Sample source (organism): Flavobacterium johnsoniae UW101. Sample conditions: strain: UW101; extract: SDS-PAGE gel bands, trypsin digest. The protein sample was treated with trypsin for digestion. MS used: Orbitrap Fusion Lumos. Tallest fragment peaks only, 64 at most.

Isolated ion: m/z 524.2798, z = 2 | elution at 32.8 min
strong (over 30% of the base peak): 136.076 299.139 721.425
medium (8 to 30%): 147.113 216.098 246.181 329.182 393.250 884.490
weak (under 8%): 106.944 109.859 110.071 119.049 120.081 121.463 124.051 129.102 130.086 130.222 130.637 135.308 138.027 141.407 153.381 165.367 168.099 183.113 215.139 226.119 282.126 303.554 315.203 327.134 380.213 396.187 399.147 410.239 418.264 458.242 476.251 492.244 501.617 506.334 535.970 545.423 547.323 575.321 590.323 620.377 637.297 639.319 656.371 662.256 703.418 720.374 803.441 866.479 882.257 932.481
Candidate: YYTNIFVK
Confidence: very high
Modifications: none | Elemental formula: C52H74N10O13 | Calculated mass: 1046.5437 Da | Backbone bonds with an ion: 7 of 7 | Protein: Allergen V5/Tpx-1 family protein (Fjoh_4541, A5FB75) | Position in protein: 142-149 | Precursor neutral mass: 1046.545 Da
Fragment assignments:
m/z 147.113: y_1
m/z 246.181: y_2
m/z 393.250: y_3
m/z 506.334: y_4
m/z 620.377: y_5
m/z 721.425: y_6
m/z 884.490: y_7
m/z 327.134: b_2
m/z 129.102: y_1-18
m/z 130.086: y_1-17
m/z 703.418: y_6-18
m/z 866.479: y_7-18
m/z 637.297: b_5-18
m/z 299.139: a_2
m/z 216.098: TN internal
m/z 329.182: TNI internal
m/z 476.251: TNIF internal
m/z 492.244: YTNI internal
m/z 120.081: imm F
m/z 136.076: imm Y